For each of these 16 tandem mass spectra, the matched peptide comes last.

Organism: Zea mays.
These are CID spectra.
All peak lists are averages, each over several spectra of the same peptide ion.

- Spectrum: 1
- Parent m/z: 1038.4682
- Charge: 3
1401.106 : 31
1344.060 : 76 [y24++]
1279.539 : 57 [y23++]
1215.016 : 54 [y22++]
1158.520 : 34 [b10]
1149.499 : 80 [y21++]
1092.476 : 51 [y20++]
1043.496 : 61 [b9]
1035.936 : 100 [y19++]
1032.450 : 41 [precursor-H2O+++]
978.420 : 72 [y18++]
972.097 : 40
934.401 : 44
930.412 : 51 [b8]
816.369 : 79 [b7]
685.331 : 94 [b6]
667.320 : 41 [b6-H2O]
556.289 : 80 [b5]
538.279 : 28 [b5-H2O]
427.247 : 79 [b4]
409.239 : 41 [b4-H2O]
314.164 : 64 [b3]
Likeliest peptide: EALIEEMNLDPTVC(+57.02)VMGEDVGHYGGSYK
How sure: 0.90
Other possibilities: none
Molecular formula: C133H205N33O47S3; Explained intensity: 91%; Order not shown by the fragments: E1-L3, P11-K28

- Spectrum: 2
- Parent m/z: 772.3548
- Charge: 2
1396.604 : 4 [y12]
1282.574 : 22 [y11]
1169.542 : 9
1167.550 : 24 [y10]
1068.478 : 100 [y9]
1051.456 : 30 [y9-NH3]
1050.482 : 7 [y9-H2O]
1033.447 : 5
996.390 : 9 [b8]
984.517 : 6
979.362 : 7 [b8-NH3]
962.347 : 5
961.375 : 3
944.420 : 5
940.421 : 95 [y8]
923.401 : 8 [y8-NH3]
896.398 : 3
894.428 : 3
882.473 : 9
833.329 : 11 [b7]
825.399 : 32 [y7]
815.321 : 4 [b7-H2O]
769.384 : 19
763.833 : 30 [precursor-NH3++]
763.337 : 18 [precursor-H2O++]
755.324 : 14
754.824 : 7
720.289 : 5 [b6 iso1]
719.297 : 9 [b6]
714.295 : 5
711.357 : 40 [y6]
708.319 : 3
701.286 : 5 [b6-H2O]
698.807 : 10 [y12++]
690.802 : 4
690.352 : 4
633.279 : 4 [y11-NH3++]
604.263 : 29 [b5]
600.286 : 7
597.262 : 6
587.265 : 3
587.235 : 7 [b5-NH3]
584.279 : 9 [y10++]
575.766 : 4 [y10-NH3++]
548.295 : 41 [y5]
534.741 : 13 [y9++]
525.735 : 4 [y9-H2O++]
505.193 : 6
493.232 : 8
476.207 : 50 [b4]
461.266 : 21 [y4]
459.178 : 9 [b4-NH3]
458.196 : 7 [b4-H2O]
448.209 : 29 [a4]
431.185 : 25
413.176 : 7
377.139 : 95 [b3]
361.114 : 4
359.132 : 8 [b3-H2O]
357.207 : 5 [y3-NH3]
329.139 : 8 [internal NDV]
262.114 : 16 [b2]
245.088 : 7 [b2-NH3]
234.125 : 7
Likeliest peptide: FNDVQN(+0.98)NYSSQVK
How sure: 0.98
Other possibilities: none
Molecular formula: C66H98N18O25; Explained intensity: 82%; Order not shown by the fragments: S10-K13

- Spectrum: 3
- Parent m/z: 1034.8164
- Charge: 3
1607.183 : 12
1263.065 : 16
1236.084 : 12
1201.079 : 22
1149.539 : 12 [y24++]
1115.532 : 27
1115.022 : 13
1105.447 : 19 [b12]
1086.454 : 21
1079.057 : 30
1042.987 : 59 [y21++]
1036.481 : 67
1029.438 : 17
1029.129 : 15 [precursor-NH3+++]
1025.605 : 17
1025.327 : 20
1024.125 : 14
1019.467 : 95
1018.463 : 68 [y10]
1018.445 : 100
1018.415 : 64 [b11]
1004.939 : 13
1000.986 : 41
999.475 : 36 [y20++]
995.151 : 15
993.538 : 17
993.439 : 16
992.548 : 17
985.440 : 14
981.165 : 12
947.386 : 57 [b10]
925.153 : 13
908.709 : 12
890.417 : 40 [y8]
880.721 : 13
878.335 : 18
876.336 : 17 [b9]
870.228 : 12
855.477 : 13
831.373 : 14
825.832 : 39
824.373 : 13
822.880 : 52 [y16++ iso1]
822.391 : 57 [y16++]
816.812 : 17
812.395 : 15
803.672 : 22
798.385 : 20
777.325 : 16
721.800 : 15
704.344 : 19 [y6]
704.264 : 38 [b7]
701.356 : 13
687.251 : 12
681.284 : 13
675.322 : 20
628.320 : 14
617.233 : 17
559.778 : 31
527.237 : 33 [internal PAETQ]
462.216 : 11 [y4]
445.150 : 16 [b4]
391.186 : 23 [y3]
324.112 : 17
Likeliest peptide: GEEETSATAAASPASVPAETQVGAGEELASER
How sure: 0.90
Other possibilities: none
Molecular formula: C126H204N36O55; Explained intensity: 38%; Order not shown by the fragments: G1-E4, T5-A7, P13-V16, P17-V22, G23-A24, G25-E26, E27-L28, S30-R32

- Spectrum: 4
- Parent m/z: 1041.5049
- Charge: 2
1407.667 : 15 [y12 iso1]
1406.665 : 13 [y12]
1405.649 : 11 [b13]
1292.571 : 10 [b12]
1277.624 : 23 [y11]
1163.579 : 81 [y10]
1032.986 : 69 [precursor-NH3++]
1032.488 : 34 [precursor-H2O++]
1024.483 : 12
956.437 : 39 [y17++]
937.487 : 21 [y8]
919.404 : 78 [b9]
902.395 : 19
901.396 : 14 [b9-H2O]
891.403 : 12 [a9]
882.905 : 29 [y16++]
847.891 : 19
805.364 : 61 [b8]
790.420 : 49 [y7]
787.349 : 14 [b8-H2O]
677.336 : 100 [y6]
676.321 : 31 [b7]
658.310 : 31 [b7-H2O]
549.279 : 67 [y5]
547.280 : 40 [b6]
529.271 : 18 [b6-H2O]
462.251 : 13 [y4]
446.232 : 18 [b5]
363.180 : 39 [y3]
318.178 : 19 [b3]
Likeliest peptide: GIFAGTEENPEFIQSVDTK
How sure: 0.99
Other possibilities: none
Molecular formula: C92H140N22O33; Explained intensity: 95%; Order not shown by the fragments: G1-I2, A4-G5, P10-E11, D17-K19

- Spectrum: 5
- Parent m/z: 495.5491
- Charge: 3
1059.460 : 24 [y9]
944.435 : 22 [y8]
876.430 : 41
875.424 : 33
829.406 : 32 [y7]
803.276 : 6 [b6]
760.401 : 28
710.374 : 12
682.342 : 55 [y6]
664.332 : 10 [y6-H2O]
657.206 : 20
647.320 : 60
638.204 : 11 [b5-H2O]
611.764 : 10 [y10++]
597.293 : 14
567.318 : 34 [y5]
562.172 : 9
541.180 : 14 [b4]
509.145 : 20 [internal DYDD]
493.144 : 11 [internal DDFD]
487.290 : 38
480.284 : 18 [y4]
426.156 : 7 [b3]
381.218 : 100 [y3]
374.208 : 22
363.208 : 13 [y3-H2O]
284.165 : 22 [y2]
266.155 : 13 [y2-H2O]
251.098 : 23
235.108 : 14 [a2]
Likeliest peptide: FDYDDFDSVPHK
How sure: 0.99
Other possibilities: none
Molecular formula: C68H89N15O23; Explained intensity: 59%; Order not shown by the fragments: F1-D2, H11-K12

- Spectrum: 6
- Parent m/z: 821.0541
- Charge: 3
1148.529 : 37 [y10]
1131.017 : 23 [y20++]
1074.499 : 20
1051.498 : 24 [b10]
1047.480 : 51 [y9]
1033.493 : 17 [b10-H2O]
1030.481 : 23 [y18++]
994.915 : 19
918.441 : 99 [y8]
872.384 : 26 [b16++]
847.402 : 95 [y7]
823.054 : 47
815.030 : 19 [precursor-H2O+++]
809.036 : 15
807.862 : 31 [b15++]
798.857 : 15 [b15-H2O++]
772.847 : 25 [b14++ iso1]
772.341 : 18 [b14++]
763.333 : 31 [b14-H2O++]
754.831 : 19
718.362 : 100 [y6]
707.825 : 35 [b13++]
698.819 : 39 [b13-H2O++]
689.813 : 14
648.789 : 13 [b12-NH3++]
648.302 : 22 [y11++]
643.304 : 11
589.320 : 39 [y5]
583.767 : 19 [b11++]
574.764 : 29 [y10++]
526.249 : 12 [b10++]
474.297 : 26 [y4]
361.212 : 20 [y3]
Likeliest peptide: EANSTAQHLVDFTEAEEDLVSR
How sure: 0.99
Other possibilities: none
Molecular formula: C103H161N29O41; Explained intensity: 86%; Order not shown by the fragments: E1-A2, N3-S4, T5-V10, V20-R22

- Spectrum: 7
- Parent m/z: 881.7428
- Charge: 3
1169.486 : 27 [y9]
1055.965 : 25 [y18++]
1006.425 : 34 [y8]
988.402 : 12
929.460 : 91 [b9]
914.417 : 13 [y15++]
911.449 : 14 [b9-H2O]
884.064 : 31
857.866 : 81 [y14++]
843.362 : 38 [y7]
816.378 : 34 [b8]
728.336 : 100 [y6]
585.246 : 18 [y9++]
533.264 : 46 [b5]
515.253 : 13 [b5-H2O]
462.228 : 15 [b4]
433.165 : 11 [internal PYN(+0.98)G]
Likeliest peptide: FSVQAPGEIPYN(+0.98)GIYYDPPEEEK
How sure: 0.90
Other possibilities: none
Molecular formula: C122H171N25O41; Explained intensity: 93%; Order not shown by the fragments: F1-Q4, P6-E8, P10-I14, P18-K23

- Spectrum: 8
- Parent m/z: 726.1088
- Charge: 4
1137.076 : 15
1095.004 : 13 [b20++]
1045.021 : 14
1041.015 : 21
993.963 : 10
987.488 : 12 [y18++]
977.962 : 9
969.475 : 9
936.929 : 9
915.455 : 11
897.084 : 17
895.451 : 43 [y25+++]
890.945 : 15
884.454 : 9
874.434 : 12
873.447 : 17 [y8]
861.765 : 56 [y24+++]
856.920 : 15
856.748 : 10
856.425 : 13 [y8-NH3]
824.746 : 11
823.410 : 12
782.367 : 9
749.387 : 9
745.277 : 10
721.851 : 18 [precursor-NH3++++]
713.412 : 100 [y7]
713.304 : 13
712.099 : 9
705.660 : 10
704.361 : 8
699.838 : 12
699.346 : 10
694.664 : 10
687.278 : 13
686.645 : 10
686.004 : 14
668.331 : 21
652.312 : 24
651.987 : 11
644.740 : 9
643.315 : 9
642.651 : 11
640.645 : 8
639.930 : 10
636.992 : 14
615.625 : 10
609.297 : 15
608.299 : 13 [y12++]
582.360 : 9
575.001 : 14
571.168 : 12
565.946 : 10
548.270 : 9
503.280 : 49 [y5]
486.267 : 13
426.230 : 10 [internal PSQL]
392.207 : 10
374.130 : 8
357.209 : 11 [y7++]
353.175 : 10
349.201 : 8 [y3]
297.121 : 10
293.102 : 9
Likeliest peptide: GC(+57.02)TPSQLALAWVHHQGADVC(+57.02)PIPGTTK
How sure: 0.90
Other possibilities: none
Molecular formula: C126H197N37O38S2; Explained intensity: 38%; Order not shown by the fragments: G1-C2, P4-L9, A10-Q15, G16-V19, P21-I22, P23-G24, T25-K27

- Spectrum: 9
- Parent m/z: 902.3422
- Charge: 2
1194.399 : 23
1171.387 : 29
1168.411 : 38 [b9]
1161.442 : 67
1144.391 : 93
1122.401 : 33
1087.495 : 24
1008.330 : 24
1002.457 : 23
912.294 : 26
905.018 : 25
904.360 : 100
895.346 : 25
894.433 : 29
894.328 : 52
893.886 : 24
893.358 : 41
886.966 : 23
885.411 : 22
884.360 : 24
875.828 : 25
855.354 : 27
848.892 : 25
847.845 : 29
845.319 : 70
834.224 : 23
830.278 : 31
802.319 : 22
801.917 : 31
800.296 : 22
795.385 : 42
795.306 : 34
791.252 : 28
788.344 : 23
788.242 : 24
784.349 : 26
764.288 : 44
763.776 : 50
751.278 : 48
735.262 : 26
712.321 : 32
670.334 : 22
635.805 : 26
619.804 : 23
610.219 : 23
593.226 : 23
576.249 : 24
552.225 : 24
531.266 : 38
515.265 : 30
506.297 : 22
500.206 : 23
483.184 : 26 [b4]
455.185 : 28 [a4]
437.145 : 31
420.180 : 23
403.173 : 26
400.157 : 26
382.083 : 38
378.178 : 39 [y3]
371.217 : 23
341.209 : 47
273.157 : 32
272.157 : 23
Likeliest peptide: DYGFC(+57.02)C(+57.02)HIDEEC(+57.02)AK
How sure: 0.90
Other possibilities: none
Molecular formula: C74H106N20O27S3; Explained intensity: 6%; Order not shown by the fragments: D1-F4, C5-D9, C12-K14

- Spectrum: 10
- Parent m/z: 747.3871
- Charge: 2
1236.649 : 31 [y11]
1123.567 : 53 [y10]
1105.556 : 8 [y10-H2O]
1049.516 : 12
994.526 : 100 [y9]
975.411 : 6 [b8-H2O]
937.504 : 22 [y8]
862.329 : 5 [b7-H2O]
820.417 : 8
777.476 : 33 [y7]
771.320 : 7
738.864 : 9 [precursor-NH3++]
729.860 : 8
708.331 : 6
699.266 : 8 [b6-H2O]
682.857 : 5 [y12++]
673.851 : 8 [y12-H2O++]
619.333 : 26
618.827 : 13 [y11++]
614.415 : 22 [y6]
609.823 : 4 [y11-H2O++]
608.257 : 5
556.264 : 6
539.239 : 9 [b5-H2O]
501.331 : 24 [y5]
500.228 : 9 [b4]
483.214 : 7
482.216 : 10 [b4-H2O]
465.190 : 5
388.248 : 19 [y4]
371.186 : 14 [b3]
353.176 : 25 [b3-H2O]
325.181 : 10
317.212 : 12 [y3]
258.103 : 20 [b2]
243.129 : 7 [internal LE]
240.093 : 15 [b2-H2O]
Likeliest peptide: EQLEGC(+57.02)YLLAGIK
How sure: 0.99
Other possibilities: none
Molecular formula: C66H108N16O21S; Explained intensity: 83%; Order not shown by the fragments: G11-K13

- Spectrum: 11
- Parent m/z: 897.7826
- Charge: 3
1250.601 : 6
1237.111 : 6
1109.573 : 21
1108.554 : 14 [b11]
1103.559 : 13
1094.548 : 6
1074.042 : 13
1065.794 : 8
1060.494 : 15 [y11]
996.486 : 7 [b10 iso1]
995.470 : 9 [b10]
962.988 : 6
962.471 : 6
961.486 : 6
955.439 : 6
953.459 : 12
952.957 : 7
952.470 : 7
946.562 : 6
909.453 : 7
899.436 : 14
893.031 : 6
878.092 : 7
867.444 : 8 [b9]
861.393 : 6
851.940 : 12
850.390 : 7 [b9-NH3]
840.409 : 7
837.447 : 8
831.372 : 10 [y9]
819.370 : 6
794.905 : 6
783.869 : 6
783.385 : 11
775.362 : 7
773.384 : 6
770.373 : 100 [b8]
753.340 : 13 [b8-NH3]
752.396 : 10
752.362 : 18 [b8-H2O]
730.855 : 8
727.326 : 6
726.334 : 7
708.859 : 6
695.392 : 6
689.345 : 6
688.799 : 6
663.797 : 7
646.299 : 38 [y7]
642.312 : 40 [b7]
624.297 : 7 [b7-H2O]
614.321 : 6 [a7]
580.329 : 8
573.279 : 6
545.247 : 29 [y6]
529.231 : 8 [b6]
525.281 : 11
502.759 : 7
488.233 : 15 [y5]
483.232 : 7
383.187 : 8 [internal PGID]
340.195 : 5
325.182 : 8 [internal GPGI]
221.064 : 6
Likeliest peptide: GGSQAQLQPQLPGQLQTQGQTGPGIDS
How sure: 0.90
Other possibilities: none
Molecular formula: C112H183N35O42; Explained intensity: 50%; Order not shown by the fragments: G1-Q6, P12-Q16, T17-Q18, G19-Q20, P23-S27

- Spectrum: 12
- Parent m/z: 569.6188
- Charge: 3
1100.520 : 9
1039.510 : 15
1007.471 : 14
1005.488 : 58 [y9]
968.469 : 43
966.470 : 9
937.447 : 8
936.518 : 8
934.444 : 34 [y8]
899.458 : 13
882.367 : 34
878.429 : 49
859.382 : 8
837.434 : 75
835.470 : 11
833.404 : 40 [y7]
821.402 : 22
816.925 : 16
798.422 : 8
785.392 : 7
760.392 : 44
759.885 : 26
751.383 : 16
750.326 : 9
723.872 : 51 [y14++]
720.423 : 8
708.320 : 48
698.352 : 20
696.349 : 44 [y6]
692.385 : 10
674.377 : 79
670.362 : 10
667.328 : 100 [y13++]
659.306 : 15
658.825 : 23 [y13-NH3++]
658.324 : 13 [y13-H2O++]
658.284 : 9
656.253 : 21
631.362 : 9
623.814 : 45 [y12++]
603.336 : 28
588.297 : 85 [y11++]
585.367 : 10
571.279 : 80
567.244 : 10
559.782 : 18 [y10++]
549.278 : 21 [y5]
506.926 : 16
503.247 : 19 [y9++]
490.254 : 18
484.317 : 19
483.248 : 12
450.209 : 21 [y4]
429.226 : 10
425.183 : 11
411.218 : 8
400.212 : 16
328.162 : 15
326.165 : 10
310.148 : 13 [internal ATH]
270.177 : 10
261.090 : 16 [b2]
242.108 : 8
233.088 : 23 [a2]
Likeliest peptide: EMISAGLATHFVSSEK
How sure: 0.99
Other possibilities: none
Molecular formula: C74H119N19O25S; Explained intensity: 40%; Order not shown by the fragments: E1-M2, S13-K16

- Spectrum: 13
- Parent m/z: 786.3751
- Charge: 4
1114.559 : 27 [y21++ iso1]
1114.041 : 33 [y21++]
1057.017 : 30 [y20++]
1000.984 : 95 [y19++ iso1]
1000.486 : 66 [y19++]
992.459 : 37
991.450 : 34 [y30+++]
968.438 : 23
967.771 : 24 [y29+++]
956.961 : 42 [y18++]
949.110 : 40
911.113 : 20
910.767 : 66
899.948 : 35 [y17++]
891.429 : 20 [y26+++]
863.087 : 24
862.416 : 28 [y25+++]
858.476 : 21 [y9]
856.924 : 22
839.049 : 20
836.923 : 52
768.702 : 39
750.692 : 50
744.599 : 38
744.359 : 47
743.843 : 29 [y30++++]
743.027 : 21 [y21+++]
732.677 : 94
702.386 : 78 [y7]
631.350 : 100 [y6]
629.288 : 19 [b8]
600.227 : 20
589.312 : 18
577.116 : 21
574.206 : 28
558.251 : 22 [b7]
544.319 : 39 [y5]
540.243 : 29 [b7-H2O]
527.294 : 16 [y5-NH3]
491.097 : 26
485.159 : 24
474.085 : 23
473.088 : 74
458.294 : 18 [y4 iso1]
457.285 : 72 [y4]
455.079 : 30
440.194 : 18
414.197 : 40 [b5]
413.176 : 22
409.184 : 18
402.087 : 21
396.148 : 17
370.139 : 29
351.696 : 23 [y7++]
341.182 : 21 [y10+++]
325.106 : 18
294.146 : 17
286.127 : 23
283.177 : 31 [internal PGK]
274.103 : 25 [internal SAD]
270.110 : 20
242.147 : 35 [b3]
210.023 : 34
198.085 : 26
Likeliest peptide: GLAGDGSADTANLSNSENGRFSYGVASSPGKR
How sure: 0.99
Other possibilities: none
Molecular formula: C129H204N42O50; Explained intensity: 49%; Order not shown by the fragments: G1-L2, G4-D5, D9-A11, S16-S22, G24-V25, P29-R32

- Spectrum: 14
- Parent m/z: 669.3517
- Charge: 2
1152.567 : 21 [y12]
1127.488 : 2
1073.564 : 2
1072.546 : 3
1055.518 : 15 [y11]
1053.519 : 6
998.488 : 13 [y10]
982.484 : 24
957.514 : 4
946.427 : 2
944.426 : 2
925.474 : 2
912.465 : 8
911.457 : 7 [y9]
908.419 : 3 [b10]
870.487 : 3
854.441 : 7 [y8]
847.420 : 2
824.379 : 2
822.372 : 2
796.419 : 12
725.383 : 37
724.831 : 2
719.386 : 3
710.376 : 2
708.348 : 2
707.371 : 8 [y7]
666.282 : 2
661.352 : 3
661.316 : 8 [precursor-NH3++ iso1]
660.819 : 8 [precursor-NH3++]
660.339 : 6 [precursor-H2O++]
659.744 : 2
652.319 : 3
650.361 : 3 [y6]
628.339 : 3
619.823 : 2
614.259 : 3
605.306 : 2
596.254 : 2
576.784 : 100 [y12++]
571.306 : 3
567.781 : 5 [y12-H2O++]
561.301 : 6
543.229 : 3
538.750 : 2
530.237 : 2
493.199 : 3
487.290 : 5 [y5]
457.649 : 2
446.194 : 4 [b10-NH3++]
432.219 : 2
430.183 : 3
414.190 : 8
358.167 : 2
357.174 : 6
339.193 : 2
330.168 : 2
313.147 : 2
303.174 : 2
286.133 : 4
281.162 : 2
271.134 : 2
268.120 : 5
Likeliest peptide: GKPGSGFGYGVGVR
How sure: 0.99
Other possibilities: none
Molecular formula: C60H92N18O17; Explained intensity: 51%; Order not shown by the fragments: G1-K2, V11-R14

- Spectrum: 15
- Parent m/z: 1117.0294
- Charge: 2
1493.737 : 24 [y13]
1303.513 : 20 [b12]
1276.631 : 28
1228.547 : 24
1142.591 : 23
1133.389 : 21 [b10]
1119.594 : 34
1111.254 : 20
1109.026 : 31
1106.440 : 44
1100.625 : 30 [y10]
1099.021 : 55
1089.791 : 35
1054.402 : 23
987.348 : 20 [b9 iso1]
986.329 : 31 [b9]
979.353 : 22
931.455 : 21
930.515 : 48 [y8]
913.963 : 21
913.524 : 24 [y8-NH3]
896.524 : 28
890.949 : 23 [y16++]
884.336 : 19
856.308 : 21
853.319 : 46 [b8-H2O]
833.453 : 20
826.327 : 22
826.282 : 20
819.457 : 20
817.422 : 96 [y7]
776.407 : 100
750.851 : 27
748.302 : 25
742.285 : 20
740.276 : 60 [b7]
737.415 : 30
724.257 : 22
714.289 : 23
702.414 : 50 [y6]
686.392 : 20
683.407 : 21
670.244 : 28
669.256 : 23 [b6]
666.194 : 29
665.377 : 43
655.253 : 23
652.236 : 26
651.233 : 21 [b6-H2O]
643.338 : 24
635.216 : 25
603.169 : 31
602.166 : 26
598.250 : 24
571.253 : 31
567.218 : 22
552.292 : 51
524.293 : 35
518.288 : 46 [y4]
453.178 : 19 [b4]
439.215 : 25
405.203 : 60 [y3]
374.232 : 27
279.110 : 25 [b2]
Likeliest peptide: FMSSSEAMDFGLLDALLETR
How sure: 0.99
Other possibilities: none
Molecular formula: C97H153N23O33S2; Explained intensity: 35%; Order not shown by the fragments: F1-M2, S5-E6, M8-D9, G11-L12, A15-L16, E18-R20

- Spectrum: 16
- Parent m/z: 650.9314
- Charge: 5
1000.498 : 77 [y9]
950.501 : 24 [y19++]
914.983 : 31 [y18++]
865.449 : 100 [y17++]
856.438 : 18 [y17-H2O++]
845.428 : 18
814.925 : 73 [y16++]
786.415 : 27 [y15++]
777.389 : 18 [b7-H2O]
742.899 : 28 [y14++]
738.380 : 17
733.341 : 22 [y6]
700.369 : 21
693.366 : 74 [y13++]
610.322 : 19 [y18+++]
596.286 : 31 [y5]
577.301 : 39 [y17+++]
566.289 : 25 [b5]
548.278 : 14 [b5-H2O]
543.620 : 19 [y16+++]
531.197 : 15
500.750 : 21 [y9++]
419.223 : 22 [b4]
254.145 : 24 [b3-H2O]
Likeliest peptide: GTIFFTQEGDGPTAVTGSVSGLKPGLHGFHVH
How sure: 0.90
Other possibilities: none
Molecular formula: C147H220N40O44; Explained intensity: 91%; Order not shown by the fragments: G1-F4, T6-T13, S20-K23, P24-L26, G28-H32